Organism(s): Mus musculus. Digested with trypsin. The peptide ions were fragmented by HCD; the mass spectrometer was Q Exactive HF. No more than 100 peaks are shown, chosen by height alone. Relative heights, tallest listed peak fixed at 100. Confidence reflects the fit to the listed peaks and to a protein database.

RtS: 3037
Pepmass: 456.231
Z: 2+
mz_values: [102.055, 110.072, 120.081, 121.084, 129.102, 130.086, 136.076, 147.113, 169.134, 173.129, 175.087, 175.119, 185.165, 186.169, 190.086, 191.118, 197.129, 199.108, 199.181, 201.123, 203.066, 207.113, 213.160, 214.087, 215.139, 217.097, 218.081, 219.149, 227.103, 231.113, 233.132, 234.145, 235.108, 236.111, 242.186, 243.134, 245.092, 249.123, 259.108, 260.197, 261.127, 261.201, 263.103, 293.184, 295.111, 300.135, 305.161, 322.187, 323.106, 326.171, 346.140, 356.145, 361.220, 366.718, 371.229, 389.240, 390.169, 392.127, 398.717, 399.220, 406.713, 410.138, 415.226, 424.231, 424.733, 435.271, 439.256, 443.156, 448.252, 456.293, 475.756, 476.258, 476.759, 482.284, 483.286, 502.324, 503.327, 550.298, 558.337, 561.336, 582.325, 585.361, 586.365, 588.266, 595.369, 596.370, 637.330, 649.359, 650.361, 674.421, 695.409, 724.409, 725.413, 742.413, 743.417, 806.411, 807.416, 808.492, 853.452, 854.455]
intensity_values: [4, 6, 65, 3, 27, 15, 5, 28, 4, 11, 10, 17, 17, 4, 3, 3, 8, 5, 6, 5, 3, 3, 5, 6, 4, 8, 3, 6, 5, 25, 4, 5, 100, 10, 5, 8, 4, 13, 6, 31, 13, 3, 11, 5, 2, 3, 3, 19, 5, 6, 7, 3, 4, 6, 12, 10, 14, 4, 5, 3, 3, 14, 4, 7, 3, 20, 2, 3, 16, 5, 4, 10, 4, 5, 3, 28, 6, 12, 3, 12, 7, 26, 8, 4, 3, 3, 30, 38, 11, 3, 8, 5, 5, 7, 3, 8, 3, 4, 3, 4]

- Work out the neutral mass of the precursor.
  910.447 Da, which is the difference m/z − 1.00728 multiplied by 2.

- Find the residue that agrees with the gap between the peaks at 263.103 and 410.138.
  For a gap of 147.035, the match is methionine (M) with oxidation, with residue mass 147.035.

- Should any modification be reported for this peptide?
  The answer is yes: oxidation on M3.

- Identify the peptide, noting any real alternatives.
  1. DFM(ox)LELK | firm, 99%

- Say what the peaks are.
  235.108 = a2, 120.081 = Imm-F, 649.359 = y5, 260.197 = y2, 147.113 = y1, 502.324 = y4, 129.102 = y1-H2O, 585.361 = y5-CH4SO, 130.086 = y1-NH3, 390.169 = internal M(ox)LE, 410.138 = b3, 371.229 = y3-H2O, 263.103 = b2, 650.361 = y5 iso1, 236.111 = a2 iso1, 389.240 = y3, 586.365 = y5-CH4SO iso1, 424.231 = precursor-CH4SO 2+, 346.140 = b3-CH4SO, 366.718 = y6-CH4SO 2+, 503.327 = y4 iso1, 242.186 = y2-H2O, 398.717 = y6 2+, 245.092 = b2-H2O, 102.055 = Imm-E, 588.266 = b5-CH4SO, 392.127 = b3-H2O, 121.084 = Imm-F iso1, 261.201 = y2 iso1, 424.733 = precursor-CH4SO 2+ iso1, 399.220 = y6 2+ iso1
Another precursor seems to contribute: KPIQDLLLSSVR, 3+, precursor 456.95. Ions: 175.119 = y1, 361.220 = y3, 448.252 = y4, 561.336 = y5, 582.325 = b5, 674.421 = y6, 695.409 = b6, 808.492 = b7